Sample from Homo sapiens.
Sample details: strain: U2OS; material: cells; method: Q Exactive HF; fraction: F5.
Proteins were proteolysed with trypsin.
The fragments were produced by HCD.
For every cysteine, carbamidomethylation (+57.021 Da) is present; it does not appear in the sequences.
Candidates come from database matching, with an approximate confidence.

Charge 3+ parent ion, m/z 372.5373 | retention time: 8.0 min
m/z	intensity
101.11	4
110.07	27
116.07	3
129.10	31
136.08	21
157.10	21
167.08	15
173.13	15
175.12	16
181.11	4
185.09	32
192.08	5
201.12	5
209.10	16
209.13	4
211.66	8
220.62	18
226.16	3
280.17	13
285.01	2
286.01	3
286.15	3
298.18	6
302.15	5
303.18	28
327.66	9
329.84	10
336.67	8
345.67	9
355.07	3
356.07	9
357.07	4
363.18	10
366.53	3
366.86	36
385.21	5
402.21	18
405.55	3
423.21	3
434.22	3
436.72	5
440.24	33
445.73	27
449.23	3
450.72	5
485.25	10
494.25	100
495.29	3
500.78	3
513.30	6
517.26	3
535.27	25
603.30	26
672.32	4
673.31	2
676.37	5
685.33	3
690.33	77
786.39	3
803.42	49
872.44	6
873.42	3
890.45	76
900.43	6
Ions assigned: 101.11 a1+, 110.07 imm H, 136.08 imm Y, 157.10 b3++, 167.08 int. PS-H2O, 173.13 int. SL-CO, 175.12 y1+, 185.09 int. PS, 201.12 int. SL, 209.13 b2-NH3+, 220.62 y3++, 226.16 b2+, 280.17 int. PSL-H2O, 286.15 y2-NH3+, 298.18 int. PSL, 302.15 y4++, 303.18 y2+, 329.84 y8+++, 336.67 y5-H2O++, 345.67 y5++, 366.53 p-H2O+++, 366.86 p-NH3+++, 385.21 int. PSLS, 402.21 y6++, 423.21 y3-NH3+, 436.72 y7-H2O++, 440.24 y3+, 445.73 y7++, 485.25 y8-H2O++, 494.25 y8++, 495.29 b5-H2O+, 513.30 b5+, 603.30 y4+, 672.32 y5-H2O+, 673.31 y5-NH3+, 676.37 b6+, 685.33 int. PSLSYH, 690.33 y5+, 786.39 y6-NH3+, 803.42 y6+, 872.44 y7-H2O+, 873.42 y7-NH3+, 890.45 y7+
ID: KPSLSYHQR 99%
Elemental formula: C49H78N16O14 | Theoretical neutral mass: 1114.5883 Da | Mass error: +1.5 ppm | Share of listed intensity explained: 83% | Cleavages seen: 8 of 8 | Protein: Zinc finger protein 587B (ZNF587B, E7ETH6) | Order taken from the database: none